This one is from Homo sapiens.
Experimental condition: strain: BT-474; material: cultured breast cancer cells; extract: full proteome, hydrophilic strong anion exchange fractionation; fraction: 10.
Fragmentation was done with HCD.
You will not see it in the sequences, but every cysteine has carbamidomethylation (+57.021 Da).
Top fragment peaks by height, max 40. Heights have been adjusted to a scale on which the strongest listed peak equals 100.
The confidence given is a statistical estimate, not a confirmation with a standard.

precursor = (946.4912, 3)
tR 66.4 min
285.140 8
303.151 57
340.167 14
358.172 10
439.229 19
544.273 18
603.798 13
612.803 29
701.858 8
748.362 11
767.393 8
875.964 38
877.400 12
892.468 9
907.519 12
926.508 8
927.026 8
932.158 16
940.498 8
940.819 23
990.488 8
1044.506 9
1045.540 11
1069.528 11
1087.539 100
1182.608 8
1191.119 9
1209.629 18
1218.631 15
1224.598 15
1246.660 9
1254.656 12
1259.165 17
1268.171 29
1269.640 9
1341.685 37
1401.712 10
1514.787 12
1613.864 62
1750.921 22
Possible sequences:
- (+43.01)-LNSVQSSERPLFLVHPIEGSTTVFH [high, 99%]
Theoretical neutral mass: 2836.4508 Da
Error: +0.3 ppm
Share of listed intensity explained: 74%
Order not shown by the fragments: L1-S3, Q5-R9, P10-F12, G19-T22
Ion assignments:
285.140 8 <n/a>
303.151 57 <n/a>
340.167 14 <n/a>
358.172 10 <b3>
439.229 19 <b4-H2O>
544.273 18 <y10^2>
603.798 13 <y11-H2O^2>
612.803 29 <y11^2>
701.858 8 <n/a>
748.362 11 <y7>
767.393 8 <n/a>
875.964 38 <b15^2>
877.400 12 <y8>
892.468 9 <n/a>
907.519 12 <n/a>
926.508 8 <n/a>
927.026 8 <n/a>
932.158 16 <n/a>
940.498 8 <n/a>
940.819 23 <prec-NH3^3>
990.488 8 <y9>
1044.506 9 <b9>
1045.540 11 <n/a>
1069.528 11 <y10-H2O>
1087.539 100 <y10>
1182.608 8 <y21-NH3^2>
1191.119 9 <y21^2>
1209.629 18 <b22-H2O^2>
1218.631 15 <b22^2>
1224.598 15 <y11>
1246.660 9 <n/a>
1254.656 12 <n/a>
1259.165 17 <b23-H2O^2>
1268.171 29 <b23^2>
1269.640 9 <n/a>
1341.685 37 <b24^2>
1401.712 10 <b12>
1514.787 12 <b13>
1613.864 62 <b14>
1750.921 22 <b15>